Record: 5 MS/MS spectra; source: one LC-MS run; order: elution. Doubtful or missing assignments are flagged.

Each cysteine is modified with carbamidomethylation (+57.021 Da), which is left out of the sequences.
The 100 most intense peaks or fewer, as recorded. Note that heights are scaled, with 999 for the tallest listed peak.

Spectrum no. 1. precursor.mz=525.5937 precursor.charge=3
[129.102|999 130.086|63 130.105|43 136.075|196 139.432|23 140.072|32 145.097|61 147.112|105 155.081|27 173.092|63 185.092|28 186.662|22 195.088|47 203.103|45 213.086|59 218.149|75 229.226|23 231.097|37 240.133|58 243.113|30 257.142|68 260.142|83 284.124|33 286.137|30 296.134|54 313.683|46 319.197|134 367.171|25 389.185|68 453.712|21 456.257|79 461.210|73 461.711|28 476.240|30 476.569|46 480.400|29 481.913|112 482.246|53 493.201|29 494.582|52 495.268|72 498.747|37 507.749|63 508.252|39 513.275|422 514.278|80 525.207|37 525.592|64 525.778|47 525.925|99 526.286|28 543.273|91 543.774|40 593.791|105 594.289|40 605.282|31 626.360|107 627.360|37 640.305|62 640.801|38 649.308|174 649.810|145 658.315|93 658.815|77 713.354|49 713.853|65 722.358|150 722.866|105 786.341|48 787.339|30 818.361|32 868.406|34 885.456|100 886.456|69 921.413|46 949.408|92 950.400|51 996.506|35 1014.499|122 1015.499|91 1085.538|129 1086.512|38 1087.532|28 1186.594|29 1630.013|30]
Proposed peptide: MKETAE[Dehydrated]NYLGHTAK 0.65 or another sequence or form 0.35
Measured neutral mass: 1573.759 Da
Assignments:
- 129.102: y1-H2O+
- 130.086: y1-NH3+
- 130.105: y1-H2O+ isotope
- 136.075: imm(Y)
- 145.097: int. TA-CO
- 147.112: y1+
- 155.081: int. TA-H2O
- 173.092: int. TA
- 195.088: int. GH
- 203.103: int. ET-CO
- 213.086: int. ET-H2O
- 218.149: y2+
- 231.097: int. ET
- 243.113: b2-NH3+
- 257.142: y5++
- 260.142: b2+
- 284.124: int. TAE[Dehydrated]
- 296.134: int. GHT
- 313.683: y6++
- 319.197: y3+
- 367.171: int. GHTA
- 389.185: b3+
- 456.257: y4+
- 481.913: y13+++
- 482.246: y13+++ isotope
- 495.268: y5-H2O+
- 498.747: y9-H2O++
- 507.749: y9++
- 508.252: y9++ isotope
- 513.275: y5+
- 514.278: y5+ isotope
- 525.592: precursor+++
- 525.925: precursor+++ isotope
- 543.273: y10++
- 543.774: y10++ isotope
- 593.791: y11++
- 594.289: y11++ isotope
- 626.360: y6+
- 627.360: y6+ isotope
- 649.308: y12-H2O++
- 649.810: y12-H2O++ isotope
- 658.315: y12++
- 658.815: y12++ isotope
- 713.354: y13-H2O++
- 713.853: y13-NH3++
- 722.358: y13++
- 722.866: y13++ isotope
- 786.341: b7+
- 787.339: b7+ isotope
- 885.456: y8-H2O+
- 886.456: y8-H2O+ isotope
- 921.413: a8+
- 949.408: b8+
- 1014.499: y9+
- 1015.499: y9+ isotope
- 1085.538: y10+
- 1186.594: y11+

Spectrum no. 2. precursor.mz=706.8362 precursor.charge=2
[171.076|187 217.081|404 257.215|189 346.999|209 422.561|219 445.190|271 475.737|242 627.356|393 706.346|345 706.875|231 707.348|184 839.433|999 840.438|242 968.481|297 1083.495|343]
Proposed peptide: TDLDEPDTLHTR 0.90
PTMs: none
Formula: C58H93N17O24
Calculated monoisotopic mass: 1411.6579 Da
Error: -0.1 ppm
Share of listed intensity explained: 67%
Protein match: Desmocollin-1 (DSC1, Q08554)
Measured neutral mass: 1411.658 Da
Assignments:
- 217.081: b2+
- 445.190: b4+
- 475.737: y8-H2O++
- 627.356: y5+
- 839.433: y7+
- 840.438: y7+ isotope
- 968.481: y8+
- 1083.495: y9+

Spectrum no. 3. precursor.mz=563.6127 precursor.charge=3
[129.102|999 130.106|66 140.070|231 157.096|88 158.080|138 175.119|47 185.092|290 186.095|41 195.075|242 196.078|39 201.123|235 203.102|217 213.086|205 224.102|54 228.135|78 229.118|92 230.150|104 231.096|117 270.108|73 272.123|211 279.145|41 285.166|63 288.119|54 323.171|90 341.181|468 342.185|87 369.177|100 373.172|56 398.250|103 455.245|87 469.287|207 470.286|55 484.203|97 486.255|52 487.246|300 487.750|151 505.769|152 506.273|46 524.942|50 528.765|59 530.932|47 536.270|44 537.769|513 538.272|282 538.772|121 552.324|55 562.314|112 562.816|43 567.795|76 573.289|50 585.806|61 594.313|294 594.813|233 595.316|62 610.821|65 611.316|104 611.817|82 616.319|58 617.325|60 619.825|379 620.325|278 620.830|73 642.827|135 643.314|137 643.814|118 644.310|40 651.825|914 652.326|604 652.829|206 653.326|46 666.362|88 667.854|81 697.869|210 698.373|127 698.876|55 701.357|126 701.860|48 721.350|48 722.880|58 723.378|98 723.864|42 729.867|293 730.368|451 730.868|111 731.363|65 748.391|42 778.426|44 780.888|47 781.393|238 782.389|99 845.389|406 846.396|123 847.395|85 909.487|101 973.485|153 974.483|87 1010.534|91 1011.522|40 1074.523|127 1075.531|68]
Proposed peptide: no reliable match
Measured neutral mass: 1687.816 Da

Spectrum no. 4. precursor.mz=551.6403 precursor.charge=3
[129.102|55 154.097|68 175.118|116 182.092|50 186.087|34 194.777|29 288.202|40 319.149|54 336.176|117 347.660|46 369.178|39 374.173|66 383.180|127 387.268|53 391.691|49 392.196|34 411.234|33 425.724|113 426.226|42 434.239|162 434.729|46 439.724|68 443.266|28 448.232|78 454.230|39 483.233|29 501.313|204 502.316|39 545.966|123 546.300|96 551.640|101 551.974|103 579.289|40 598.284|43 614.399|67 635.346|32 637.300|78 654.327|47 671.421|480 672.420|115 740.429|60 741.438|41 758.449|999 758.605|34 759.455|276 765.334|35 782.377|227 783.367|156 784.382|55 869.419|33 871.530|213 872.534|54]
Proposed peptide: QATKD[Dehydrated]AGQISGLNVLR 0.45 or QAT[Dehydrated]KDAGQISGLNVLR 0.40 or another sequence or form 0.15
Too few site-determining ions to place the modification firmly.
Protein match: Stress-70 protein, mitochondrial (HSPA9, P38646)
Measured neutral mass: 1651.899 Da
Assignments, assuming the first:
- 175.118: y1+
- 182.092: b2-H2O+
- 186.087: int. GQ
- 288.202: y2+
- 319.149: b7-NH3++
- 383.180: b8-NH3++
- 387.268: y3+
- 391.691: b8++
- 392.196: b8++ isotope
- 411.234: b4-H2O+
- 439.724: b9-NH3++
- 448.232: b9++
- 483.233: b10-NH3++
- 501.313: y4+
- 502.316: y4+ isotope
- 545.966: precursor-NH3+++
- 546.300: precursor-NH3+++ isotope
- 551.640: precursor+++
- 551.974: precursor+++ isotope
- 579.289: b6-H2O+
- 614.399: y5+
- 637.300: b7-NH3+
- 654.327: b7+
- 671.421: y6+
- 672.420: y6+ isotope
- 740.429: y7-H2O+
- 741.438: y7-H2O+ isotope
- 758.449: y7+
- 759.455: y7+ isotope
- 782.377: b8+
- 871.530: y8+
- 872.534: y8+ isotope

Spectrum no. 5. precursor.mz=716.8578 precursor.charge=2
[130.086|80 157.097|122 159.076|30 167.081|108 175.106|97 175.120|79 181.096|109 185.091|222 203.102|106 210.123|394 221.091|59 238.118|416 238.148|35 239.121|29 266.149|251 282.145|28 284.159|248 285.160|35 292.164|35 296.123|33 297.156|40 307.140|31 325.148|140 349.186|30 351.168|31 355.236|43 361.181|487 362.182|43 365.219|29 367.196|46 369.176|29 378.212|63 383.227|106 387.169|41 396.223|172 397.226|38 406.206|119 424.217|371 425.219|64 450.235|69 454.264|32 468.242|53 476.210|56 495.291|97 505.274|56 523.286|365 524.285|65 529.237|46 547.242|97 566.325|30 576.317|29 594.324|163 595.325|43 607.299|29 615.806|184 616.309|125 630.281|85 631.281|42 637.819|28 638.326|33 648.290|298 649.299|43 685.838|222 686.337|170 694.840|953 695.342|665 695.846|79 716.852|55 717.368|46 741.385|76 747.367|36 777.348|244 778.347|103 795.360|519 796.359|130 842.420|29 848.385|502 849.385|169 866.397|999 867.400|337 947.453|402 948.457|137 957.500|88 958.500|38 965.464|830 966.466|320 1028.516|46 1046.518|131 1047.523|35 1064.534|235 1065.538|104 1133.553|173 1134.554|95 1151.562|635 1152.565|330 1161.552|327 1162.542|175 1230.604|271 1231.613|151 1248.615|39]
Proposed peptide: T[Dehydrated]TPSVVAFTADGER 0.45 or TT[Dehydrated]PSVVAFTADGER 0.45
Too few site-determining ions to place the modification firmly.
Protein match: Stress-70 protein, mitochondrial (HSPA9, P38646)
Measured neutral mass: 1431.701 Da
Assignments, assuming the first:
- 157.097: a2+
- 167.081: b2-H2O+
- 175.120: y1+
- 185.091: b2+
- 266.149: int. PSV-H2O
- 282.145: b3+
- 284.159: int. PSV
- 285.160: int. PSV isotope
- 351.168: b4-H2O+
- 361.181: y3+
- 362.182: y3+ isotope
- 369.176: b4+
- 383.227: int. PSVV
- 450.235: b5-H2O+
- 454.264: int. PSVVA
- 468.242: b5+
- 476.210: y4+
- 529.237: y5-H2O+
- 547.242: y5+
- 615.806: y12-H2O++
- 616.309: y12-H2O++ isotope
- 630.281: y6-H2O+
- 631.281: y6-H2O+ isotope
- 648.290: y6+
- 649.299: y6+ isotope
- 716.852: precursor++
- 777.348: y7-H2O+
- 778.347: y7-H2O+ isotope
- 795.360: y7+
- 796.359: y7+ isotope
- 848.385: y8-H2O+
- 849.385: y8-H2O+ isotope
- 866.397: y8+
- 867.400: y8+ isotope
- 947.453: y9-H2O+
- 948.457: y9-H2O+ isotope
- 957.500: b10+
- 958.500: b10+ isotope
- 965.464: y9+
- 966.466: y9+ isotope
- 1046.518: y10-H2O+
- 1047.523: y10-H2O+ isotope
- 1064.534: y10+
- 1065.538: y10+ isotope
- 1133.553: y11-H2O+
- 1134.554: y11-H2O+ isotope
- 1151.562: y11+
- 1152.565: y11+ isotope
- 1230.604: y12-H2O+
- 1231.613: y12-H2O+ isotope
- 1248.615: y12+

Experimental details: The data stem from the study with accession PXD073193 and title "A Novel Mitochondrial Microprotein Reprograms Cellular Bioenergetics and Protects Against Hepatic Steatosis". Taxon: Homo sapiens. The study looks for proteins that interact with MNP33, a newly found 28-amino-acid mitochondrial microprotein that protects against hepatic steatosis. Proteins were immunoprecipitated from human cells, run on a gel, and excised bands were analysed by LC-MS/MS in duplicate experiments. Recorded for this sample: extract: immunoprecipitate, in-gel tryptic digest. The digesting enzyme was trypsin. The instrument was Orbitrap Exploris 480, and the fragmentation method was HCD.